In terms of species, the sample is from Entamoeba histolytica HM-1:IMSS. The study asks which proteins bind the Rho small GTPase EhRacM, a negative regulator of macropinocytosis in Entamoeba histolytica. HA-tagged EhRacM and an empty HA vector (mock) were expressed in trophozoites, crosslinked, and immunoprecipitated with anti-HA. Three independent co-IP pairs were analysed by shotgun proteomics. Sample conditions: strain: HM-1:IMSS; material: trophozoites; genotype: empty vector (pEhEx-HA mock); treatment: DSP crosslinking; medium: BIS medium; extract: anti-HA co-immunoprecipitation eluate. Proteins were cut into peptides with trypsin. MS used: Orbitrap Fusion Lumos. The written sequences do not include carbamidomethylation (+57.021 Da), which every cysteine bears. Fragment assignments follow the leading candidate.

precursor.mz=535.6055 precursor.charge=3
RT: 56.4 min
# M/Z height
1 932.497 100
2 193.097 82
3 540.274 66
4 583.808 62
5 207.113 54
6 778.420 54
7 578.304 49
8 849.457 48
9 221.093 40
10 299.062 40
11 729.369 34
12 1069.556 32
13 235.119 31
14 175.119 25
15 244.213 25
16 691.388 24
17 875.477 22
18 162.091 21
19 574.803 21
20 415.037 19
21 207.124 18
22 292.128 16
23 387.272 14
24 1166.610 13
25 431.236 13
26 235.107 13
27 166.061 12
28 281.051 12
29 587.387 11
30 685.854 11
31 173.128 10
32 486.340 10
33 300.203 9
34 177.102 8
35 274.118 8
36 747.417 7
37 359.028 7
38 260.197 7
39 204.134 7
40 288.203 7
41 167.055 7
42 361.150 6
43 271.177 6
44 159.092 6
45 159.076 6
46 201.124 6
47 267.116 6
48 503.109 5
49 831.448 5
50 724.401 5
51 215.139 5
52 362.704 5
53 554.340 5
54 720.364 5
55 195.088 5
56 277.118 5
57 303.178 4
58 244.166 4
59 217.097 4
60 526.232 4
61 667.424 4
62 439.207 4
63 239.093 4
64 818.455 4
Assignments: 175.119 y1 +R, 288.203 y2 +L, 387.272 y3 +V, 486.340 y4 +V, 587.387 y5 +T, 747.417 y6 +C, 818.455 y7 +A, 875.477 y8 +G, 932.497 y9 +G, 1069.556 y10 +H, 1166.610 y11 +P, 583.808 y11 2+, 685.854 y13 2+ +GF, 729.369 y14 2+ +S, 235.107 b2 +FS, 292.128 b3 +G, 271.177 y2-NH3, 574.803 y11-H2O 2+, 720.364 y14-H2O 2+, 217.097 b2-H2O, 274.118 b3-H2O, 207.113 a2, 173.128 internal-TV-CO, 195.088 internal-HG, 201.124 internal-TV, 207.124 internal-PH-CO, 235.119 internal-PH, 439.207 internal-GFPH
First choice: FSGFPHGGACTVVLR
Assignment confidence: 0.99
Modifications: only the fixed ones
Molecular formula: C72H109N21O19S
Theoretical neutral mass: 1603.7929 Da
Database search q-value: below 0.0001
From protein: CCT-beta (EHI_103270, C4LVH2)
Position in protein: 363-377
Neutral mass: 1603.795 Da
Order not fixed by the main ion series: none
Likely interfering peptide: GYASLFQQR, 2+, precursor 535.28. Ions: 221.093 b2, 303.178 y2, 431.236 y3, 578.304 y4, 691.388 y5, 778.420 y6, 849.457 y7